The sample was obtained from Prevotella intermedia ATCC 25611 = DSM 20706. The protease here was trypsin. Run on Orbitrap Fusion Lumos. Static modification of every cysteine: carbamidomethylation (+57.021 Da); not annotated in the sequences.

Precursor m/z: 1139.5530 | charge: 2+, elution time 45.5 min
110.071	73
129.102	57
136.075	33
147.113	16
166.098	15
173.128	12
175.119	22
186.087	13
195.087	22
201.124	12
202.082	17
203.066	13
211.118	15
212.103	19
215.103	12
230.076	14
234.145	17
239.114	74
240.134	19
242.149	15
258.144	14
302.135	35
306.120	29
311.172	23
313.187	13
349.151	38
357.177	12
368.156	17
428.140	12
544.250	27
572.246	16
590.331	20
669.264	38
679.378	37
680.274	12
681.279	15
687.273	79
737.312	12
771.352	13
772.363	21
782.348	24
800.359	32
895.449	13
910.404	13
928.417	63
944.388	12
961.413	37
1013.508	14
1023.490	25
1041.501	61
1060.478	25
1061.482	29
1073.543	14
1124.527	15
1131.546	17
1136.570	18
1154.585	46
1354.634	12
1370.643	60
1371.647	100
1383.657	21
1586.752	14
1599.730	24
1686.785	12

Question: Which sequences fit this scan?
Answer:
  HTEGFDIQLINDSEKYGQLA: confident

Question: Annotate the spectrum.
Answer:
679.378 → y(6)
895.449 → y(8)
1124.527 → y(10)
239.114 → b(2)
368.156 → b(3)
572.246 → b(5)
687.273 → b(6)
800.359 → b(7)
928.417 → b(8)
1041.501 → b(9)
1154.585 → b(10)
1383.657 → b(12)
1599.730 → b(14)
313.187 → y(3)-18
669.264 → b(6)-18
782.348 → b(7)-18
910.404 → b(8)-18
1023.490 → b(9)-18
1136.570 → b(10)-18
211.118 → a(2)
544.250 → a(5)
772.363 → a(7)
1013.508 → a(9)
186.087 → internal-GQ
202.082 → internal-ND-28
203.066 → internal-DS
230.076 → internal-ND
240.134 → internal-EK-18
242.149 → internal-IQ
258.144 → internal-EK
349.151 → internal-YGQ
357.177 → internal-DIQ
110.071 → imm. H
136.075 → imm. Y

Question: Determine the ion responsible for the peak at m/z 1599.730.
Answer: The peak at m/z 1599.730 comes from b(14), that is, the first 14 residues (HTEGFDIQLINDSE), charge 1+.

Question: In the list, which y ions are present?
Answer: y6, y8 and y10.

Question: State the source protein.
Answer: Aminomethyltransferase (gcvT, A0A246ET92), residues 128 to 147.

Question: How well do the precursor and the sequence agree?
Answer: The theoretical value, m/z 1139.5529, yields a relative error of 0.0 ppm.